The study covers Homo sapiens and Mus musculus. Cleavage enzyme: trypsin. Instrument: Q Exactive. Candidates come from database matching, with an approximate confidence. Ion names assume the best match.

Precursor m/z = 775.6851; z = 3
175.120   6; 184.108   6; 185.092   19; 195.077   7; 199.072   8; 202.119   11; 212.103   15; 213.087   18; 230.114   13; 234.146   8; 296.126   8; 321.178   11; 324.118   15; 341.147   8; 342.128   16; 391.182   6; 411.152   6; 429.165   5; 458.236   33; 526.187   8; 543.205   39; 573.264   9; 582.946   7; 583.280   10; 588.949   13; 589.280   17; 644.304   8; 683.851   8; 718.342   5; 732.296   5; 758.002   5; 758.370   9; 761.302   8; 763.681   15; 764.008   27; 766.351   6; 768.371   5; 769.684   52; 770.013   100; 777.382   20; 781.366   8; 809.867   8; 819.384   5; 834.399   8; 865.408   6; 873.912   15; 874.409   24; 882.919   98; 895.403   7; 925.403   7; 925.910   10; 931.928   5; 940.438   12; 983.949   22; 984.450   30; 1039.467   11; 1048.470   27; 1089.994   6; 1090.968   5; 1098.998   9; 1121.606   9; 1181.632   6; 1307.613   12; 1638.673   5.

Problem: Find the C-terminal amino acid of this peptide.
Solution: Lysine, written K.

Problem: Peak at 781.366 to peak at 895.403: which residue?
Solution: With a residue mass of 114.043, asparagine (N) matches the gap of 114.037.

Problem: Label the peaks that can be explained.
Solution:
m/z 202.119: a2
m/z 212.103: b2-18
m/z 213.087: b2-17
m/z 230.114: b2
m/z 234.146: y2
m/z 321.178: y3
m/z 341.147: b3-18
m/z 342.128: b3-17
m/z 391.182: y7^2+
m/z 429.165: b4-17
m/z 458.236: y4
m/z 543.205: b5-18
m/z 573.264: y5
m/z 644.304: y6
m/z 683.851: y12^2+
m/z 768.371: y14-17^2+
m/z 769.684: parent-18^3+
m/z 770.013: parent-17^3+
m/z 781.366: y7
m/z 834.399: y15^2+
m/z 873.912: y16-18^2+
m/z 874.409: y16-17^2+
m/z 882.919: y16^2+
m/z 895.403: y8
m/z 925.403: b17-18^2+
m/z 925.910: b17-18^2+ isotope
m/z 931.928: y17-17^2+
m/z 940.438: y17^2+
m/z 983.949: y18^2+
m/z 984.450: y18^2+ isotope
m/z 1039.467: y19-18^2+
m/z 1048.470: y19^2+
m/z 1089.994: y20-18^2+
m/z 1098.998: y20^2+

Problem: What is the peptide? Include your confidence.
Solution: QTESDPDADRTTLNHADHSSK (confidence 99%)

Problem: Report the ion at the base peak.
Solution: The ion at m/z 770.013 is parent-17^3+, corresponding to the whole peptide after loss of ammonia.

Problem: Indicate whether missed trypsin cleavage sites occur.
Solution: The sequence shows 1: after R10.